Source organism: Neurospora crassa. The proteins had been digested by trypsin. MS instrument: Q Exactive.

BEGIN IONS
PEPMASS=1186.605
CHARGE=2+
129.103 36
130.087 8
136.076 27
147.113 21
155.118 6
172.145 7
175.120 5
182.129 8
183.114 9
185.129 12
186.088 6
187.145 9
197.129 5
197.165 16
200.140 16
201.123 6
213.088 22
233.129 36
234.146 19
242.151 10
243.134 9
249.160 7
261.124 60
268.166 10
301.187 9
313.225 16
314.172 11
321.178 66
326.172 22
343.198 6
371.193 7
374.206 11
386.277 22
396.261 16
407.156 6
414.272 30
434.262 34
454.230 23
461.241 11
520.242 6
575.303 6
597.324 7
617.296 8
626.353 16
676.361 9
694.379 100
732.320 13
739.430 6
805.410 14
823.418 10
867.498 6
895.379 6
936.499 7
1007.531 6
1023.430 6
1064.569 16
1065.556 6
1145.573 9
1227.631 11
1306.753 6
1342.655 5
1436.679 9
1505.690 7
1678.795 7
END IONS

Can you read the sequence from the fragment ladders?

Neutral precursor mass: 2371.195 Da, from m/z 1186.605 at charge 2+.

y series, C-terminal residue first, counted from water plus a proton (19.018):
y1 147.113: +128.095 = K
y2 234.146: +87.033 = S
y3 321.178: +87.032 = S
y4 434.262: +113.084 = L/I
y5 597.324: +163.062 = Y
y6 694.379: +97.055 = P
y7 823.418: +129.039 = E
y8 936.499: +113.081 = L/I
y9 1007.531: +71.032 = A
y10 1064.569: +57.038 = G
y11 1227.631: +163.062 = Y
y12 1342.655: +115.024 = D
MH+ exceeds the last y ion by 1029.55, corresponding to an unassigned stretch

b series, reading in from the N-terminus, initial value a proton (1.007):
b2 200.140: +199.133 = a gap consistent with A + K
b3 301.187: +101.047 = T
b4 414.272: +113.085 = L/I
b6 626.353: +212.081 = a gap consistent with D + P
b7 739.430: +113.077 = L/I
b8 867.498: +128.068 = Q
b10 1145.573: +278.075 = a gap consistent with D + Y, or M + M(+15.99)

Across the two ladders, b 867.498 to the complement of y 1342.655: 163.06 = Y

Result: [199.133 Da]TL[212.081 Da]LQYDYGALEPYLSSK, incomplete where a mass is shown. I and L are not distinguished.

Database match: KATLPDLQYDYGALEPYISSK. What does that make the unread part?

Gap 199.133 -> KA (199.132)
Gap 212.081 -> PD (212.080)
Calculated mass 2371.195 Da; observed 2371.195 Da.

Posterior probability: 0.99
Ions assigned:
y1-H2O 129.103
y1-NH3 130.087
imm Y 136.076
y1 147.113
a2 172.145
b2-H2O 182.129
b2-NH3 183.114
int. AL 185.129
b2 200.140
int. IS 201.123
int. PD 213.088
int. PY-CO 233.129
y2 234.146
int. LQ 242.151
int. LE 243.134
int. PY 261.124
b3 301.187
int. ALE 314.172
y3 321.178
int. LPD 326.172
int. GALE 371.193
int. PYI 374.206
a4 386.277
b4-H2O 396.261
int. QYD 407.156
b4 414.272
y4 434.262
int. PDLQ 454.230
int. PYIS 461.241
int. DLQY 520.242
y5 597.324
int. PDLQY 617.296
b6 626.353
y6-H2O 676.361
y6 694.379
int. PDLQYD 732.320
b7 739.430
y7-H2O 805.410
y7 823.418
b8 867.498
y8 936.499
y9 1007.531
y10 1064.569
b10 1145.573
y11 1227.631
y12 1342.655